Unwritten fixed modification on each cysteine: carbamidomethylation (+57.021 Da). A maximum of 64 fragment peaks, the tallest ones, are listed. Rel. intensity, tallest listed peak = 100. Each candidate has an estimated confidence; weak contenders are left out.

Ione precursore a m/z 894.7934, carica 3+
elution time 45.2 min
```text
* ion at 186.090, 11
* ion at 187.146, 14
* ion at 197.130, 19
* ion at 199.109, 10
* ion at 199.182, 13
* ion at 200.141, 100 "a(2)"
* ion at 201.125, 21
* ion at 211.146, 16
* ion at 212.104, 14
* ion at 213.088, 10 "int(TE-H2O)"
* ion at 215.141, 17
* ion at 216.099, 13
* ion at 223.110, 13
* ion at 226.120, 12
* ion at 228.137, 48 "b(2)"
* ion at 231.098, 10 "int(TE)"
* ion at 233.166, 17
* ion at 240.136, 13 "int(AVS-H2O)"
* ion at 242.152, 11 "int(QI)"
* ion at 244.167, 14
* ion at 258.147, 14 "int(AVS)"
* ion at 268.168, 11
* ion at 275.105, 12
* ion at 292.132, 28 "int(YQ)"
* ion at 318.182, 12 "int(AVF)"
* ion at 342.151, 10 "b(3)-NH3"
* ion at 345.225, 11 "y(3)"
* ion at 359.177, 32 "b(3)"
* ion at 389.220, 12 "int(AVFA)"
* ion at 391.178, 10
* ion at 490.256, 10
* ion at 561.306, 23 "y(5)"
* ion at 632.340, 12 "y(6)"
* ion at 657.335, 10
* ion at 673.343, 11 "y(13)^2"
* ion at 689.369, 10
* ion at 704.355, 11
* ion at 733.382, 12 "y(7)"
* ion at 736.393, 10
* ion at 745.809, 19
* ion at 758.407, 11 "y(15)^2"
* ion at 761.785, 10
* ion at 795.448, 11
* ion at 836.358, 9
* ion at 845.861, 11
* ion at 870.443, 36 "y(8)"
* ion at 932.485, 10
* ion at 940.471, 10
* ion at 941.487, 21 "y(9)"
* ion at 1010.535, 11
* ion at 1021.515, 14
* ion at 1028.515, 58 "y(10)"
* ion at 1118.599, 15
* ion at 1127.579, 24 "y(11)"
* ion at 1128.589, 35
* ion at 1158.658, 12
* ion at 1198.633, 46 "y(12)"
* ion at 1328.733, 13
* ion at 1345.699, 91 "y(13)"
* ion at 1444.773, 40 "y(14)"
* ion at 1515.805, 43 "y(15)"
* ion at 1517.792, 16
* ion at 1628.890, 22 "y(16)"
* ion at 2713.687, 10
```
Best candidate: NLMSSTEYQIAVFAVSAHTASEGLR 99%
Modifications: none; Molecular formula: C116H184N32O39S; Theoretical neutral mass: 2681.3119 Da; Precursor error: +17.3 ppm; Matched intensity: 61%; Cleavages seen: 15 of 24; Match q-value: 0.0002; From protein: Collagen alpha-1(XIV) chain (Col14a1, A6HRH1); Order not fixed by the main ion series: N1-L2, S4-Q9, S21-E22, G23-R25

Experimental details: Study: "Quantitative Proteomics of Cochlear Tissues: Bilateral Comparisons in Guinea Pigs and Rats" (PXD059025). The study covers Rattus norvegicus and Cavia porcellus. Sample details: run type: fraction series; material: cochlea (whole tissue); health: healthy; extract: SDS-PAGE in-gel trypsin digest; fraction: gel slice 2. Proteins were proteolysed with trypsin. The fragmentation method was HCD, and the measurements were made on Q Exactive.